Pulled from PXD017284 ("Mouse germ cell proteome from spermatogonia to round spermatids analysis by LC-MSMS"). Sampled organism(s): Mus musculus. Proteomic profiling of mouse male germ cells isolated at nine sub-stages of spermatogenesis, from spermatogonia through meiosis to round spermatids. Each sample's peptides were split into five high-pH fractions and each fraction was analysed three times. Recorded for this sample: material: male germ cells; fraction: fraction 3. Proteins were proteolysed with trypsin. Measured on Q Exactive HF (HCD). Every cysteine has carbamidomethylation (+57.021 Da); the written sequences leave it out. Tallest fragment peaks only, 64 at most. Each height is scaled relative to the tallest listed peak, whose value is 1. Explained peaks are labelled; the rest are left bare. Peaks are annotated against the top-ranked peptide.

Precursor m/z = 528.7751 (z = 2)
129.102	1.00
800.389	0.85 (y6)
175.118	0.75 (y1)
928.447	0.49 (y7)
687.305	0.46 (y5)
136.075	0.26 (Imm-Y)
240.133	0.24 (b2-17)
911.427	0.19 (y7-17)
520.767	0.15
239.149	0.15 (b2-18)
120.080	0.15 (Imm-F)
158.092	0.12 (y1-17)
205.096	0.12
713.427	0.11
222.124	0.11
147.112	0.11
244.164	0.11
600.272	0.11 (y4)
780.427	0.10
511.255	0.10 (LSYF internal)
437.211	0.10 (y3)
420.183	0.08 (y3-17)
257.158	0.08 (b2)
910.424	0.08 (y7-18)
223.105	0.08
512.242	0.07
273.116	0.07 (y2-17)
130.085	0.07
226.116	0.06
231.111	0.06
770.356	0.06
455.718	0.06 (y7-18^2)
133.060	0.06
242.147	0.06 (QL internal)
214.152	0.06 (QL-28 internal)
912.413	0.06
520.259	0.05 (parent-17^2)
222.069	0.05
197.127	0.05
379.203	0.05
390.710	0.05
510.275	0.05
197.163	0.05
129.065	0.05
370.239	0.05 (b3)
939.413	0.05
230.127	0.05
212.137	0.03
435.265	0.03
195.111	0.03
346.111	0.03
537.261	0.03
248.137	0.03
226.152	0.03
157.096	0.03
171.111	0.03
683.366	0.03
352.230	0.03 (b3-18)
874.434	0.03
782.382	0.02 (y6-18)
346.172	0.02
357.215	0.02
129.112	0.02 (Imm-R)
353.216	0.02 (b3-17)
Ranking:
1) KQLSYFDR: near certain
Modified residues: none | Elemental formula: C48H73N13O14 | Calculated monoisotopic mass: 1055.5400 Da | Precursor error: -4.1 ppm | Bonds covered: 6 of 7 | Precursor neutral mass: 1055.536 Da | Residues whose order the peaks leave open: F6-D7